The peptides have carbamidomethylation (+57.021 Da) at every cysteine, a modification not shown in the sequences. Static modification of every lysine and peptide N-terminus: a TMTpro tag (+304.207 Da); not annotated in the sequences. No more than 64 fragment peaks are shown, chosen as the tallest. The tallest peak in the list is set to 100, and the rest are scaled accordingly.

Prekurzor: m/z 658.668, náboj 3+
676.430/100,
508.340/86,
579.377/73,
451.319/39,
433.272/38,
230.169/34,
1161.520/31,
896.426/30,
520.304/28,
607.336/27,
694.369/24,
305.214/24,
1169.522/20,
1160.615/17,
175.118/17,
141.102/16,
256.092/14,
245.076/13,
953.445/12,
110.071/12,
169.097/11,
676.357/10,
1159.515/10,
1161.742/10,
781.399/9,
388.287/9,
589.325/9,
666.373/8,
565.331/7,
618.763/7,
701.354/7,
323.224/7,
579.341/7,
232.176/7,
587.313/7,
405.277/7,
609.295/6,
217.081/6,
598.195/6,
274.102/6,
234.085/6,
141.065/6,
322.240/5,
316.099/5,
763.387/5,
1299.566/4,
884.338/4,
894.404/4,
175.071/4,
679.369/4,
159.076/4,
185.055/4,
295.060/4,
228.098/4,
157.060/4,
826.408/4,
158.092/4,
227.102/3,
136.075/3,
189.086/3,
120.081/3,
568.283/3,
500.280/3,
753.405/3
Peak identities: 451.319 (y1 +K), 508.340 (y2 +G), 579.377 (y3 +A), 676.430 (y4 +P), 433.272 (b1 +Q), 520.304 (b2 +S), 607.336 (b3 +S), 694.369 (b4 +S), 781.399 (b5 +S), 896.426 (b6 +D), 953.445 (b7 +G), 1169.522 (b9 +TD), 589.325 (b3-H2O), 676.357 (b4-H2O), 763.387 (b5-H2O), 405.277 (a1), 579.341 (a3), 666.373 (a4), 753.405 (a5), 141.065 (internal-GT-H2O), 141.102 (internal-PA-CO), 157.060 (internal-SS-H2O), 159.076 (internal-GT), 169.097 (internal-PA), 175.071 (internal-SS), 189.086 (internal-TD-CO), 217.081 (internal-TD), 227.102 (internal-EP), 245.076 (internal-DE), 256.092 (internal-DGT-H2O), 274.102 (internal-DGT), 305.214 (whole tag)
Suggested sequence: QSSSSDGTDEPAGK [0.99]
Elemental formula: C68[13C]14H134N18[15N]4O33
Theoretical neutral mass: 1972.9835 Da
Matched intensity: 71%
Cleavages seen: 12 of 13
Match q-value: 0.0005
Protein match: Cotranscriptional regulator ARB2A (Arb2a, Q3TNH5)
Residues: 214-227
Protein's organism: Mus musculus
Precursor neutral mass: 1972.982 Da
Stretches of unproven order: T8-D9

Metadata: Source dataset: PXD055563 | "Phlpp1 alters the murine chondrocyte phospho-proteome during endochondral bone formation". The sample was taken from Mus musculus. Experimental condition: material: chondrocytes; extract: total protein (unenriched); fraction: 03. The sample was digested using trypsin. MS instrument: Orbitrap Fusion Lumos.